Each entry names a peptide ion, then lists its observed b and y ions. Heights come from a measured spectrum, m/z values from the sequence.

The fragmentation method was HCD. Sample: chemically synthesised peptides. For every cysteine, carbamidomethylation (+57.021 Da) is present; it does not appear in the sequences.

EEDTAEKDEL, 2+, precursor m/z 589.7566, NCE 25
132.102; 96 y1
259.092; 53 b2
261.145; 8 y2
374.119; 11 b3
376.171; 6 y3
403.201; 10 y7^2
459.688; 2 b8^2
460.714; 9 y8^2
475.167; 10 b4
504.266; 66 y4
524.209; 27 b9^2
525.235; 5 y9^2
546.204; 8 b5
633.309; 93 y5
675.247; 7 b6
704.346; 100 y6
803.342; 1 b7
805.394; 41 y7
918.369; 10 b8
920.421; 85 y8
1047.411; 37 b9
1049.463; 4 y9

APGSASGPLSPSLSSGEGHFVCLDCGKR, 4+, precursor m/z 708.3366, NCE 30
169.097; 3 b2
175.119; 8 y1
226.119; 2 b3
313.151; 13 b4
384.188; 3 b5
520.266; 20 y4
528.241; 20 b7
541.245; 3 y14^3
570.256; 4 y15^3
577.776; 1 y9^2
625.294; 3 b8
635.293; 7 y5
646.305; 8 y10^2
669.312; 46 y18^3
674.816; 14 y11^2
698.323; 5 y19^3
738.378; 25 b9
748.377; 6 y6
767.848; 26 y13^2
811.364; 46 y14^2
825.410; 28 b10
854.880; 100 y15^2
908.408; 23 y7
911.422; 35 y16^2
912.432; 6 b20^2
954.938; 37 y17^2
1003.465; 55 y18^2
1007.476; 17 y8
1009.495; 13 b12
1046.981; 11 y19^2
1098.523; 1 b23^2
1103.523; 3 y20^2
1154.545; 15 y9
1291.603; 2 y10
1348.625; 3 y11

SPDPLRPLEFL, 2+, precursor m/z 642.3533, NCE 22
132.102; 11 y1
185.092; 12 b2
279.170; 59 y2
300.119; 46 b3
408.213; 4 y3
492.797; 13 y8^2
503.272; 29 b9^2
510.256; 6 b5
550.311; 15 y9^2
576.806; 100 b10^2
598.837; 22 y10^2
618.350; 31 y5
666.357; 34 b6
774.451; 9 y6
876.494; 12 b8
887.535; 3 y7
984.588; 56 y8
1005.536; 76 b9
1099.615; 20 y9
1152.605; 14 b10

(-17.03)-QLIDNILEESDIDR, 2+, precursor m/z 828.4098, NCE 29
175.119; 8 y1
290.146; 9 y2
338.207; 19 b3
403.230; 8 y3
453.234; 12 b4
518.257; 7 y4
567.277; 30 b5
605.289; 21 y5
680.361; 65 b6
734.332; 30 y6
793.445; 4 b7
863.374; 60 y7
922.488; 1 b8
976.458; 100 y8
1089.542; 14 y9
1203.585; 7 y10
1318.612; 7 y11

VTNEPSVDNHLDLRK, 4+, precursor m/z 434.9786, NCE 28
147.113; 8 y1
201.123; 22 b2
208.653; 8 y3^2
299.175; 1 y7^3
303.214; 4 y2
315.166; 12 b3
370.540; 2 y9^3
391.238; 17 y6^2
416.298; 48 y3
431.902; 33 y11^3
444.209; 41 b4
448.259; 40 y7^2
505.773; 100 y8^2
531.325; 22 y4
541.262; 7 b5
555.307; 82 y9^2
598.823; 75 y10^2
628.294; 7 b6
644.409; 22 y5
647.349; 80 y11^2
711.870; 5 y12^2
895.511; 4 y7
1010.538; 4 y8

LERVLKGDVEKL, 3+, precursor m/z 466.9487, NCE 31
132.102; 39 y1
243.134; 7 b2
260.197; 25 y2
370.245; 11 b6^2
389.239; 7 y3
394.729; 7 y7^2
398.756; 11 b7^2
399.235; 14 b3
456.269; 36 b8^2
488.308; 11 y4
498.303; 21 b4
505.803; 11 b9^2
570.325; 29 b10^2
578.856; 11 y10^2
603.335; 7 y5
611.388; 71 b5
634.372; 54 b11^2
643.377; 100 y11^2
660.356; 32 y6
739.482; 14 b6
788.451; 7 y7
911.531; 11 b8
1139.642; 7 b10

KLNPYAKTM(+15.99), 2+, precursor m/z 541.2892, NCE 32
166.053; 22 y1
242.186; 14 b2
267.101; 28 y2
356.229; 29 b3
363.678; 15 y6^2
395.196; 32 y3
420.700; 3 y7^2
458.766; 9 b8^2
466.233; 30 y4
616.345; 4 b5
629.296; 14 y5
687.382; 13 b6
726.349; 100 y6
815.477; 15 b7
840.392; 44 y7
916.525; 5 b8
953.476; 15 y8

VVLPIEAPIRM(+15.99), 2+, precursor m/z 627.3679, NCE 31
199.144; 73 b2
312.228; 11 b3
322.154; 1 y2
409.281; 2 b4
423.231; 2 y7^2
471.758; 100 y8^2
528.299; 35 y9^2
532.291; 18 y4
603.328; 17 y5
732.371; 30 y6
845.455; 9 y7
942.508; 52 y8
1055.592; 6 y9

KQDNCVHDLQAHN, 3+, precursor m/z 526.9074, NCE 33
133.061; 50 y1
243.619; 6 b4^2
257.161; 14 b2
270.120; 81 y2
323.634; 6 b5^2
341.157; 33 y3
372.188; 19 b3
417.696; 64 y7^2
441.698; 36 b7^2
467.230; 8 y8^2
469.215; 31 y4
486.231; 14 b4
499.211; 75 b8^2
547.246; 31 y9^2
555.753; 39 b9^2
582.299; 42 y5
604.267; 36 y10^2
619.783; 81 b10^2
646.261; 28 b5
655.301; 100 b11^2
661.781; 83 y11^2
697.326; 64 y6
723.831; 3 b12^2
725.810; 56 y12^2
745.330; 36 b6
834.385; 58 y7
933.454; 8 y8
1093.484; 8 y9

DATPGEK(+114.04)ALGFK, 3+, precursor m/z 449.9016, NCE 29
147.113; 16 y1
187.071; 27 b2
288.119; 8 b3
294.181; 5 y2
351.203; 16 y3
389.235; 1 y6^2
453.756; 2 y7^2
464.287; 13 y4
482.267; 5 y8^2
530.793; 100 y9^2
535.324; 12 y5
581.317; 18 y10^2
777.462; 4 y6
906.504; 3 y7
963.526; 10 y8
1060.579; 1 y9

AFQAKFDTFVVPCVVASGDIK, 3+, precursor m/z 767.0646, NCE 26
147.113; 4 y1
219.113; 2 b2
260.197; 5 y2
347.171; 3 b3
418.208; 2 b4
432.245; 2 y4
519.277; 5 y5
523.271; 100 y10^2
528.761; 8 b9^2
546.303; 2 b5
572.805; 12 y11^2
578.295; 10 b10^2
590.314; 7 y6
627.830; 2 b11^2
689.383; 10 y7
693.372; 3 b6
788.451; 8 y8
808.399; 2 b7
909.446; 6 b8
948.482; 6 y9
1045.535; 98 y10
1056.515; 33 b9
1144.603; 7 y11
1155.583; 26 b10
1243.672; 1 y12
1254.652; 22 b11

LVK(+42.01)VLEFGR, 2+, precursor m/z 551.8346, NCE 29
175.119; 2 y1
213.160; 21 b2
232.140; 6 y2
379.209; 16 y3
383.265; 56 b3
445.758; 43 y7^2
482.334; 11 b4
495.293; 17 y8^2
508.251; 27 y4
595.418; 2 b5
621.336; 80 y5
720.404; 91 y6
890.509; 100 y7
989.578; 7 y8

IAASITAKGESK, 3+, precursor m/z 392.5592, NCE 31
147.113; 100 y1
185.128; 51 b2
234.145; 28 y2
310.174; 2 y6^2
360.698; 17 y7^2
417.240; 16 y8^2
420.209; 21 y4
460.756; 36 y9^2
496.275; 32 y10^2
531.793; 22 y11^2
548.304; 15 y5
619.341; 22 y6
720.389; 59 y7
833.473; 10 y8
920.505; 16 y9

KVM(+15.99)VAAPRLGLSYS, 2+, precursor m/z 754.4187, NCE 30
228.171; 20 b2
269.113; 11 y2
356.145; 2 y3
375.206; 17 b3
474.274; 14 b4
520.308; 3 b10^2
545.312; 14 b5
576.850; 8 b11^2
616.349; 17 b6
620.366; 16 b12^2
639.335; 1 y6
640.837; 4 y12^2
690.371; 2 y13^2
701.897; 24 b13^2
795.436; 3 y7
892.489; 76 y8
963.526; 65 y9
1034.563; 100 y10
1133.631; 58 y11
1152.692; 3 b11
1239.724; 3 b12
1280.667; 39 y12
1379.735; 11 y13